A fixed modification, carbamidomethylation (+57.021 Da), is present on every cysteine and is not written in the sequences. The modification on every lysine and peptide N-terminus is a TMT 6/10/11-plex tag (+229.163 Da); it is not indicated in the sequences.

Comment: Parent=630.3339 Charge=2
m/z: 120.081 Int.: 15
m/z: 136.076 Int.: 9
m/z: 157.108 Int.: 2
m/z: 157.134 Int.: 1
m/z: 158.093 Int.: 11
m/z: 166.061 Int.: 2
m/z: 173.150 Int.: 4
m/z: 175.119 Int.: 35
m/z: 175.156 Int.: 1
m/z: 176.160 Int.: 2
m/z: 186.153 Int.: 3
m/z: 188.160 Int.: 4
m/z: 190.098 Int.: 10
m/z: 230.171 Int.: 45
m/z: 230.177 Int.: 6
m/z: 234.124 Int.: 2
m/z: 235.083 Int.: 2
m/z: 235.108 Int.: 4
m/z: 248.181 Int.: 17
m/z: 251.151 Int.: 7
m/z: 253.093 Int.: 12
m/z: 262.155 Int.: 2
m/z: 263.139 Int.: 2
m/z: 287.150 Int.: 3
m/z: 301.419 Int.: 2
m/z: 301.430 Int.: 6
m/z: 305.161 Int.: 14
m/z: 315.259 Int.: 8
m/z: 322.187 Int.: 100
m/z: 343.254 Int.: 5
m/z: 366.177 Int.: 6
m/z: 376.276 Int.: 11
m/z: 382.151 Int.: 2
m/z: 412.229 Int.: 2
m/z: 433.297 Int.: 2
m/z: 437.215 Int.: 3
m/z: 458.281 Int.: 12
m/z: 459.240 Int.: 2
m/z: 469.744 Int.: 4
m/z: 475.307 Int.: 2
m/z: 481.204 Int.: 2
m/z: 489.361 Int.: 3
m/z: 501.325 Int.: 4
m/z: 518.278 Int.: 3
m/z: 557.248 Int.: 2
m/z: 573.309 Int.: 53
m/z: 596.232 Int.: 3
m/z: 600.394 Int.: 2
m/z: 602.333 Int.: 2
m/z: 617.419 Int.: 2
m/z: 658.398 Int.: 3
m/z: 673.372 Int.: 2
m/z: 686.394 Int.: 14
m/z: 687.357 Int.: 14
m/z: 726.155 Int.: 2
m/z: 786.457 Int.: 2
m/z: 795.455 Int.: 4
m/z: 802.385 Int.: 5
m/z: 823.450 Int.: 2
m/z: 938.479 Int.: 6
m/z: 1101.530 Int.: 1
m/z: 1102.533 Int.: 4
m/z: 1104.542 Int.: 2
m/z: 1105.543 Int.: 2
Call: IDDLHDFR
Confidence: 99%
Molecular formula: C53[13C]4H87N14[15N]O17
Cleavages seen: 7 of 7
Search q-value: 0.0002
Source protein: Homer protein homolog 2 (Homer2, Q9QWW1)
Protein positions: 337-344
Species: Mus musculus
Explained peaks:
- 120.08: Imm-F
- 157.11: y1-H2O
- 158.09: y1-NH3
- 175.12: y1
- 230.17: intact tag
- 251.15: LH internal
- 253.09: HD internal
- 305.16: y2-NH3
- 315.26: a1
- 322.19: y2
- 343.25: b1
- 366.18: DLH internal
- 412.23: b5(2+)
- 437.22: y3
- 458.28: b2
- 469.74: b6(2+)
- 481.20: DDLH internal
- 557.25: y4-NH3
- 573.31: b3
- 658.40: a4
- 686.39: b4
- 687.36: y5
- 795.46: a5
- 802.39: y6
- 823.45: b5
- 938.48: b6

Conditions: Sample: Mus musculus. Experimental condition: run type: fraction series; material: hippocampus; time: 12 months of age; extract: RIPA-insoluble fraction (8 M urea, 2% SDS); tmt mix: wild type and N40K transgenic; fraction: 33. Digestion was done with trypsin. How were the spectra acquired? On Q Exactive HF, using HCD.